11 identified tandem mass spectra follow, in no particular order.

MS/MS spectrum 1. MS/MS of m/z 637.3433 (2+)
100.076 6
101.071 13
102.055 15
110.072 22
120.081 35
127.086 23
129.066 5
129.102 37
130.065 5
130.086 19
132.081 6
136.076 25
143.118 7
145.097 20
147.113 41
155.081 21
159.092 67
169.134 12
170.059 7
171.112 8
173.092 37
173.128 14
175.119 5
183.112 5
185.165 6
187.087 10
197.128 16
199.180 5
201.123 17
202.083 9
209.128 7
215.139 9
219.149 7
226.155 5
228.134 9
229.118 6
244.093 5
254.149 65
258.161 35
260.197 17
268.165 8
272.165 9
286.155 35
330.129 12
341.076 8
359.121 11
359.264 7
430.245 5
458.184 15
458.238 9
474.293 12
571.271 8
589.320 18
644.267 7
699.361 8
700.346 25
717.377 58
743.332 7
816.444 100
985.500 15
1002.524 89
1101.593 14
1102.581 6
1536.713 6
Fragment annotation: 101.071 -> immonium Q | 129.102 -> y1-18 | 130.086 -> y1-17 | 145.097 -> a2 | 147.113 -> y1 | 155.081 -> b2-18 | 159.092 -> immonium W | 173.092 -> b2 | 173.128 -> internal TV-28 | 183.112 -> internal TV-18 | 201.123 -> internal TV | 228.134 -> internal VQ | 244.093 -> internal QD | 254.149 -> b3-18 | 260.197 -> y2 | 286.155 -> y5-18(2+) | 330.129 -> internal DDV | 359.121 -> internal QDD | 359.264 -> y3 | 430.245 -> a4 | 458.184 -> internal VQDD | 458.238 -> b4 | 474.293 -> y4 | 589.320 -> y5 | 699.361 -> y6-18 | 700.346 -> y6-17 | 717.377 -> y6 | 816.444 -> y7 | 985.500 -> y8-17 | 1002.524 -> y8 | 1101.593 -> y9
First choice: ATVWVQDDVLK
Probability correct: 99%
Competing matches: none close
Formula: C58H92N14O18
Matched intensity: 70%
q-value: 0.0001
Order taken from the database: A1-T2

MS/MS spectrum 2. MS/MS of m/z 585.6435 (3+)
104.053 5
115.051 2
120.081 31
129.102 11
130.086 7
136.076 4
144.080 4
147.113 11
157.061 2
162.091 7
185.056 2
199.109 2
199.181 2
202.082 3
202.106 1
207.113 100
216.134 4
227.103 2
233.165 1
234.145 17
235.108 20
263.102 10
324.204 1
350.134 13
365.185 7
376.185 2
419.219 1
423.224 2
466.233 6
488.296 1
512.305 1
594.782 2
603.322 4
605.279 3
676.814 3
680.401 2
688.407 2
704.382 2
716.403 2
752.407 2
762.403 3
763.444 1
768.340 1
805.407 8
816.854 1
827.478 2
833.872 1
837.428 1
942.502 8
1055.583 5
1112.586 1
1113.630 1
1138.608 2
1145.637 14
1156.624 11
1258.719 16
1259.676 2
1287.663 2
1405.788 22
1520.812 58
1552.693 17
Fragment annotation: 104.053 -> immonium M | 120.081 -> immonium F | 129.102 -> y1-18 | 130.086 -> y1-17 | 147.113 -> y1 | 199.109 -> internal PE-28 | 207.113 -> a2 | 216.134 -> y2-18 | 227.103 -> internal PE | 234.145 -> y2 | 235.108 -> b2 | 263.102 -> internal FD | 350.134 -> b3 | 365.185 -> y3 | 376.185 -> internal DFI | 419.219 -> b7(2+) | 466.233 -> y4 | 488.296 -> internal FIAR | 805.407 -> y7 | 837.428 -> b7 | 1145.637 -> y10 | 1258.719 -> y11 | 1405.788 -> y12 | 1520.812 -> y13
First choice: SFDFIARIPEITMSK
Probability correct: 99%
Competing matches: none close
Formula: C80H127N19O23S
Matched intensity: 76%
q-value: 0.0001
Order taken from the database: S1-F2, A6-R7, P9-I11

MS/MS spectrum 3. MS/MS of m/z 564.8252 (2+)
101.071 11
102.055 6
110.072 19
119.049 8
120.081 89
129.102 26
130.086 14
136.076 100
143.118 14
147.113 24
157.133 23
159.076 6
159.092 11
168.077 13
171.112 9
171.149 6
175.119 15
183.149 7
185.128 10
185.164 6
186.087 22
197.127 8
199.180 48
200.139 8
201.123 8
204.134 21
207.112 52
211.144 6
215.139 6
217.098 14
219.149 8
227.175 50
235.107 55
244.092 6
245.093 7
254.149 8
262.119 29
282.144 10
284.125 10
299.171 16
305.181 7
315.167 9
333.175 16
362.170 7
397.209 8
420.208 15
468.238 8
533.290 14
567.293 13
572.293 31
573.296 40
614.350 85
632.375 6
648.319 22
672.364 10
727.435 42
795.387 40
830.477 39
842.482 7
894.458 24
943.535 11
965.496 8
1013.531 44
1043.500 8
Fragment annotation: 101.071 -> a1 | 129.102 -> y1-18 | 130.086 -> y1-17 | 147.113 -> y1 | 159.092 -> immonium W | 168.077 -> b2-18 | 186.087 -> b2 | 282.144 -> b3-17 | 299.171 -> b3 | 632.375 -> y5 | 830.477 -> y7
First choice: QGIPTWTVVK
Probability correct: 90%
Competing matches: none close
Formula: C53H85N13O14
Matched intensity: 14%
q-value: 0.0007
Order taken from the database: Q1-G2, P4-T5, W6-V9

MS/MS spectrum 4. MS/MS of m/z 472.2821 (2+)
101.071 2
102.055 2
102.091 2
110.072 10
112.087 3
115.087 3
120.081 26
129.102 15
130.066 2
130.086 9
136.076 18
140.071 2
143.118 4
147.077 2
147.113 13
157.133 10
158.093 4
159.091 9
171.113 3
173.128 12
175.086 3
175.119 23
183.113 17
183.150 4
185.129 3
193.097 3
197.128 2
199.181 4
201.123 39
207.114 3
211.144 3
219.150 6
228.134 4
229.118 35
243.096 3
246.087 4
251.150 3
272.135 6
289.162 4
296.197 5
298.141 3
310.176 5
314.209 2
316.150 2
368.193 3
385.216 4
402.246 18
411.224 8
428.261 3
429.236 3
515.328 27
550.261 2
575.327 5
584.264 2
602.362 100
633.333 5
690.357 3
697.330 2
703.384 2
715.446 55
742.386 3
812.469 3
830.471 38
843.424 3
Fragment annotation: 112.087 -> immonium R-17 | 158.093 -> y1-17 | 175.119 -> y1 | 201.123 -> a2 | 228.134 -> internal LN | 229.118 -> b2 | 272.135 -> y2-17 | 289.162 -> y2 | 298.141 -> internal DIS-18 | 314.209 -> a3 | 316.150 -> internal DIS | 385.216 -> y3-17 | 402.246 -> y3 | 411.224 -> b4-18 | 429.236 -> b4 | 515.328 -> y4 | 602.362 -> y5 | 715.446 -> y6 | 812.469 -> y7-18 | 830.471 -> y7
First choice: LDISLLNR
Probability correct: 99%
Competing matches: none close
Formula: C41H74N12O13
Matched intensity: 60%
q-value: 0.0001
Order taken from the database: none

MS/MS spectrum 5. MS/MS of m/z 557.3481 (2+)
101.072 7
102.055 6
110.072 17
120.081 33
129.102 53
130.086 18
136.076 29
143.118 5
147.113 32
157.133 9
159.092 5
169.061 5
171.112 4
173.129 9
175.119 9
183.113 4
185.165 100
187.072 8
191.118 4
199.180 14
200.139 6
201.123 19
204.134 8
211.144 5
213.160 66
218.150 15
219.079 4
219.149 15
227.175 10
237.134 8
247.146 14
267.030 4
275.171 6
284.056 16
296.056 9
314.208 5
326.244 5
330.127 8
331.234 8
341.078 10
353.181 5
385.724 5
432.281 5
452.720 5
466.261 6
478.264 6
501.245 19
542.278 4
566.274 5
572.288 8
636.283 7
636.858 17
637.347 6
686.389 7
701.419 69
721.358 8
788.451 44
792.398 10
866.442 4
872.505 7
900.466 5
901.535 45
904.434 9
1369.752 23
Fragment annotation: 129.102 -> y1-18 | 130.086 -> y1-17 | 147.113 -> y1 | 185.165 -> a2 | 199.180 -> internal LL-28 | 200.139 -> y2-18 | 201.123 -> y2-17 | 213.160 -> b2 | 218.150 -> y2 | 227.175 -> internal LL | 314.208 -> y3-17 | 326.244 -> b3 | 331.234 -> y3 | 385.724 -> y8-18(2+) | 432.281 -> y4 | 701.419 -> y7 | 788.451 -> y8 | 901.535 -> y9
First choice: VLLSPTATLAK
Probability correct: 99%
Competing matches: none close
Formula: C51H92N12O15
Matched intensity: 55%
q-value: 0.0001
Order taken from the database: V1-L2, P5-A7

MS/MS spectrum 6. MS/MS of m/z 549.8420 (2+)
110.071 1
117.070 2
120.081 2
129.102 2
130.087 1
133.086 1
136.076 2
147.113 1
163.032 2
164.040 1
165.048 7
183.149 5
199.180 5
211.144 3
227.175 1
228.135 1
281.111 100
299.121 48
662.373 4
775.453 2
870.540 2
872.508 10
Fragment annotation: 129.102 -> y1-18 | 130.087 -> y1-17 | 147.113 -> y1 | 199.180 -> a2 | 227.175 -> b2 | 662.373 -> y6 | 775.453 -> y7 | 872.508 -> y8
First choice: IIPIIDSLSK
Probability correct: 90%
Competing matches: none close
Formula: C51H91N11O15
Matched intensity: 13%
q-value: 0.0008
Order taken from the database: I5-S9

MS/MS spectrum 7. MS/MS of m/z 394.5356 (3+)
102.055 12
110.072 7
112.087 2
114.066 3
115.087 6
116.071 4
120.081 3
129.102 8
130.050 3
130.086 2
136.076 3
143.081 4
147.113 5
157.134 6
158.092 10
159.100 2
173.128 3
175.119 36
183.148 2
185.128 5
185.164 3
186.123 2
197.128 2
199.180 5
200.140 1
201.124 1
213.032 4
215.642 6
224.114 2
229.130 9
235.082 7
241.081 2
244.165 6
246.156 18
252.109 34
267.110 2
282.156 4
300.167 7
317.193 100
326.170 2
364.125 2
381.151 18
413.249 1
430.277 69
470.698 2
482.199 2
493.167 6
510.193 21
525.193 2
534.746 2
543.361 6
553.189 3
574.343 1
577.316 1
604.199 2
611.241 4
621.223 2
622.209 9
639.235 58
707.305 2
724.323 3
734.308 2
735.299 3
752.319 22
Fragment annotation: 102.055 -> immonium E | 110.072 -> immonium H | 112.087 -> immonium R-17 | 115.087 -> internal AA-28 | 143.081 -> internal AA | 157.134 -> internal LA-28 | 158.092 -> y1-17 | 159.100 -> y3(2+) | 175.119 -> y1 | 185.128 -> internal LA | 215.642 -> y4(2+) | 224.114 -> a2 | 229.130 -> y2-17 | 235.082 -> b2-17 | 246.156 -> y2 | 252.109 -> b2 | 267.110 -> internal HE | 300.167 -> y3-17 | 317.193 -> y3 | 364.125 -> b3-17 | 381.151 -> b3 | 413.249 -> y4-17 | 430.277 -> y4 | 482.199 -> a4 | 493.167 -> b4-17 | 510.193 -> b4 | 525.193 -> internal HEEE | 543.361 -> y5 | 611.241 -> a5 | 621.223 -> b5-18 | 622.209 -> b5-17 | 639.235 -> b5 | 724.323 -> a6 | 734.308 -> b6-18 | 735.299 -> b6-17 | 752.319 -> b6
First choice: NHEEELLAAR
Probability correct: 99%
Competing matches: none close
Formula: C49H80N16O18
Matched intensity: 86%
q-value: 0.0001
Order taken from the database: N1-H2

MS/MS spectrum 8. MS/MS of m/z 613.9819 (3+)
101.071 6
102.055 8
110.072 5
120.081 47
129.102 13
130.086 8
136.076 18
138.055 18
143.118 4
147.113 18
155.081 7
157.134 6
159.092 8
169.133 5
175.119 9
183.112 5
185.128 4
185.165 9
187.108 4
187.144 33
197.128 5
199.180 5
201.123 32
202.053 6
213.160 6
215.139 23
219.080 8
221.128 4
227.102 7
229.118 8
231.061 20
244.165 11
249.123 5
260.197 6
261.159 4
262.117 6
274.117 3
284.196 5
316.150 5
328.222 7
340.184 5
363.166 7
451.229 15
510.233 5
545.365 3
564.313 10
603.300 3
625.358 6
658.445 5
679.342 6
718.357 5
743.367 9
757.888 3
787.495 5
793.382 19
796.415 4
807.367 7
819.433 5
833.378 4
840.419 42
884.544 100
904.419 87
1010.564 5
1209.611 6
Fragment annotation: 120.081 -> immonium F | 129.102 -> y1-18 | 130.086 -> y1-17 | 147.113 -> y1 | 187.144 -> a2 | 197.128 -> b2-18 | 215.139 -> b2 | 244.165 -> y2 | 328.222 -> b3 | 363.166 -> internal TFN | 510.233 -> internal FTFN | 743.367 -> y8-64 | 807.367 -> y8 | 819.433 -> b7-18 | 840.419 -> y9-64 | 904.419 -> y9
First choice: TLLFTFNVPGM[Oxidation]GNTSPK
Probability correct: 90%
Competing matches: none close
Formula: C83H130N20O25S
Matched intensity: 42%
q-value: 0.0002
Order taken from the database: T1-L2, F4-V8, G10-S15

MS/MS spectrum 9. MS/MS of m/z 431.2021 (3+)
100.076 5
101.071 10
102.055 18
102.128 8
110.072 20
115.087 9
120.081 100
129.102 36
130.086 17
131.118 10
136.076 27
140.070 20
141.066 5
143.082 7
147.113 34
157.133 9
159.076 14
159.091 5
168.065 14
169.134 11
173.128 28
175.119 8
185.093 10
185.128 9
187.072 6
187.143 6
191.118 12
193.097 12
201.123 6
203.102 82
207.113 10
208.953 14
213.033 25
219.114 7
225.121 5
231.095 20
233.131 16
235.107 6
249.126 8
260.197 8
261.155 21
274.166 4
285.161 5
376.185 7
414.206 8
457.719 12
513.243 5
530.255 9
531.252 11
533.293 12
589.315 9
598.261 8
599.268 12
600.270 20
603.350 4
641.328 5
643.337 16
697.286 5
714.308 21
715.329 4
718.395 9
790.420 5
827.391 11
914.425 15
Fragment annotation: 102.055 -> immonium E | 110.072 -> immonium H | 120.081 -> immonium F | 129.102 -> y1-18 | 130.086 -> y1-17 | 147.113 -> y1 | 173.128 -> internal SL-28 | 201.123 -> internal SL | 203.102 -> a2 | 207.113 -> internal FS-28 | 231.095 -> b2 | 235.107 -> internal FS | 261.155 -> y2 | 376.185 -> y3 | 414.206 -> y7(2+) | 457.719 -> y8(2+) | 513.243 -> y4 | 531.252 -> y9(2+) | 600.270 -> y5 | 697.286 -> y6-17 | 714.308 -> y6 | 827.391 -> y7 | 914.425 -> y8
First choice: TEFSLNSHDNK
Probability correct: 99%
Competing matches: none close
Formula: C54H82N16O21
Matched intensity: 56%
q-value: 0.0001
Order taken from the database: T1-E2

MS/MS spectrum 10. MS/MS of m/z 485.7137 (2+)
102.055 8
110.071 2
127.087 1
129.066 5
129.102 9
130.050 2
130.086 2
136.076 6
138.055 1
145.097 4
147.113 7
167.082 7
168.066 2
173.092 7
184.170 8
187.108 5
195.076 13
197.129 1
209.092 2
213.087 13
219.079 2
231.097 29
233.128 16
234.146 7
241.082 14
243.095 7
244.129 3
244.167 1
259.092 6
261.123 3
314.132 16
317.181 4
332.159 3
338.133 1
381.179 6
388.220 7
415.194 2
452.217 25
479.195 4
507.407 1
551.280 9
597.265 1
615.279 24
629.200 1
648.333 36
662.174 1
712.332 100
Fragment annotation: 102.055 -> a1 | 129.102 -> y1-18 | 130.086 -> y1-17 | 136.076 -> immonium Y | 147.113 -> y1 | 219.079 -> internal AM[Oxidation] | 231.097 -> a2 | 233.128 -> internal PY-28 | 234.146 -> y2 | 241.082 -> b2-18 | 259.092 -> b2 | 261.123 -> internal PY | 317.181 -> y3-64 | 332.159 -> internal PYA | 338.133 -> b3-18 | 381.179 -> y3 | 388.220 -> y4-64 | 452.217 -> y4 | 479.195 -> internal PYAM[Oxidation] | 551.280 -> y5-64 | 597.265 -> y5-18 | 615.279 -> y5 | 648.333 -> y6-64 | 712.332 -> y6
First choice: EEPYAM[Oxidation]SK
Probability correct: 99%
Competing matches: none close
Formula: C41H63N9O16S
Matched intensity: 76%
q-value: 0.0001
Order taken from the database: none

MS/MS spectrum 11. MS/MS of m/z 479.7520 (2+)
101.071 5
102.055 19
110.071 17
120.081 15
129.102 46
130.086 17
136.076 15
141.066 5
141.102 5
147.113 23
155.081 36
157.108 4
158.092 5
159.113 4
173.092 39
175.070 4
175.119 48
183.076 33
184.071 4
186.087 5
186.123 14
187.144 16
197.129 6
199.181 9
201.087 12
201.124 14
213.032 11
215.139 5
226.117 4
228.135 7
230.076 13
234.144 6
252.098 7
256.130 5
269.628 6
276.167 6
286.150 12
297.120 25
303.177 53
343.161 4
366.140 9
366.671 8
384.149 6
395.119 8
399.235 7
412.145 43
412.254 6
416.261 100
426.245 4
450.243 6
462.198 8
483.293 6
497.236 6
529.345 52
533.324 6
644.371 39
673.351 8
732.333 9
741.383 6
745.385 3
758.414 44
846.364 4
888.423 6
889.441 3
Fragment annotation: 101.071 -> immonium Q | 102.055 -> a1 | 157.108 -> y1-18 | 158.092 -> y1-17 | 173.092 -> a2 | 175.119 -> y1 | 183.076 -> b2-18 | 186.087 -> internal AN | 201.087 -> b2 | 230.076 -> internal ND | 286.150 -> y2-17 | 297.120 -> b3-18 | 303.177 -> y2 | 343.161 -> internal NDI | 399.235 -> y3-17 | 412.145 -> b4-18 | 416.261 -> y3 | 529.345 -> y4 | 644.371 -> y5 | 741.383 -> y6-17 | 758.414 -> y6
First choice: EANDILQR
Probability correct: 99%
Competing matches: none close
Formula: C39H67N13O15
Matched intensity: 58%
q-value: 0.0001
Order taken from the database: E1-A2

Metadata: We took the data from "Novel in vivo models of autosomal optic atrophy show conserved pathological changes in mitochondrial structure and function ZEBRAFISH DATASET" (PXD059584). The sample material stems from Danio rerio. Protease used: trypsin. Spectrometer: Q Exactive. Note that fragments of known charge are reported as if singly charged.